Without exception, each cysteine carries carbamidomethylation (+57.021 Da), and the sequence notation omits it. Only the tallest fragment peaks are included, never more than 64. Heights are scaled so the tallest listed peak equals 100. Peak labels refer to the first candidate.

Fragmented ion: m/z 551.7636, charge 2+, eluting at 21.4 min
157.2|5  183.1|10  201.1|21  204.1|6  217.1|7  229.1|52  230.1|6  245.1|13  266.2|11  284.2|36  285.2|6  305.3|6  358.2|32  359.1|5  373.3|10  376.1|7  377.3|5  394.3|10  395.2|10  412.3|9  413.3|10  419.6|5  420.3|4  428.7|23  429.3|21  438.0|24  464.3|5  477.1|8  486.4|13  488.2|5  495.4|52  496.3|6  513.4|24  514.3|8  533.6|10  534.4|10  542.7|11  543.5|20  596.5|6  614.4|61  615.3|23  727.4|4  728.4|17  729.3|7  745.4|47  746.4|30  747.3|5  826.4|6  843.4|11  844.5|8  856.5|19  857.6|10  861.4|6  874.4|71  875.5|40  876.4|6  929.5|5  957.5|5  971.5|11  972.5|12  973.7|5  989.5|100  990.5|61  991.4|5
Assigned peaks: y2 at 284.2; y3 at 412.3; y4 at 513.4; y5 at 614.4; y6 at 745.4; y6++ at 373.3; y7 at 874.4; y8 at 989.5; y8++ at 495.4; b2 at 229.1; b3 at 358.2; y2-H2O at 266.2; y3-H2O at 394.3; y6-H2O at 727.4; y6-NH3 at 728.4; y7-H2O at 856.5; y8-H2O at 971.5; y8-NH3 at 972.5; a2 at 201.1; p-H2O++ at 542.7; b3 isotope at 359.1; y4 isotope at 514.3; y5 isotope at 615.3; y6-NH3 isotope at 729.3; y6 isotope at 746.4; y7-H2O isotope at 857.6; y7 isotope at 875.5; y8 isotope at 990.5
Assignment: IDEMTTQHK - very strong, 99%
Modified residues: none; Chemical formula: C45H75N13O17S; Precursor error: +0.2 ppm; Share of listed intensity explained: 72%; Bonds covered: 7 of 8; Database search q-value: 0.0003

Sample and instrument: Recorded for this sample: organism: enrichment culture (Acetobacterium wieringae and Comamonas sp.); material: cells; medium: H2/bicarbonate minimal medium; treatment: isoprene; time: 10 days. The proteins underwent trypsin digestion. For these measurements the instrument was Orbitrap Fusion Lumos and fragmentation was done by HCD. Low-resolution MS/MS; allow 0.5 m/z on fragment masses.